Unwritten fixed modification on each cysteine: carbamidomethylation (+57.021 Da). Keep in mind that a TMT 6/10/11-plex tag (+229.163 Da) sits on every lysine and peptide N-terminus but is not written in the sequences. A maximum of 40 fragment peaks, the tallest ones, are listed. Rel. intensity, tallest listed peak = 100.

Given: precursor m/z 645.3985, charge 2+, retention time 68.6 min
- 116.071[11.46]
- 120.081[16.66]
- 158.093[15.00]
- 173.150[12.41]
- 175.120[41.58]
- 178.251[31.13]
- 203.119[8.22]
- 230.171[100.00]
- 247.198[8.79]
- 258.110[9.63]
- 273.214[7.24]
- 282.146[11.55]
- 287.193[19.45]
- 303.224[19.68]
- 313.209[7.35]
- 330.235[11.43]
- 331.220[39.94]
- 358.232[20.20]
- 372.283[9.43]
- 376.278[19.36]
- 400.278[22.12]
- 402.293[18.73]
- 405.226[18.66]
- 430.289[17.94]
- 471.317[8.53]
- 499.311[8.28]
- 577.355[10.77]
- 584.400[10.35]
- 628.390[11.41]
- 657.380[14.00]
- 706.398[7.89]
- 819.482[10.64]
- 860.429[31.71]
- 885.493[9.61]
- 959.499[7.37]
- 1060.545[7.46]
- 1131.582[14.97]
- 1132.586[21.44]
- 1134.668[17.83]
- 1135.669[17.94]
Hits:
* QILESNK	90%
Modifications: only the fixed ones | Explained intensity: 28% | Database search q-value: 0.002 | Taxon: Desulfitobacterium hafniense | Observed mass: 1288.782 Da
Fragment ions:
y1	376.278
y3	577.355
y4	706.398
y5	819.482
b1	358.232
b2	471.317
b3	584.400
a1	330.235
tag ion	230.171

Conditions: Sampled organism(s): Desulfitobacterium hafniense DCB-2. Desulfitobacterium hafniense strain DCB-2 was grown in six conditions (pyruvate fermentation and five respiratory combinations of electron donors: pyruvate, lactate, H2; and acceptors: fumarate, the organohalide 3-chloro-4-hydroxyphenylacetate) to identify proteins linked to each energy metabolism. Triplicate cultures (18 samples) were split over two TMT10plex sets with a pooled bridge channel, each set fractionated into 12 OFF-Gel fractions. Protein digestion was performed with trypsin. Mass spectrometer: Orbitrap Fusion Lumos. Fragmentation method: HCD.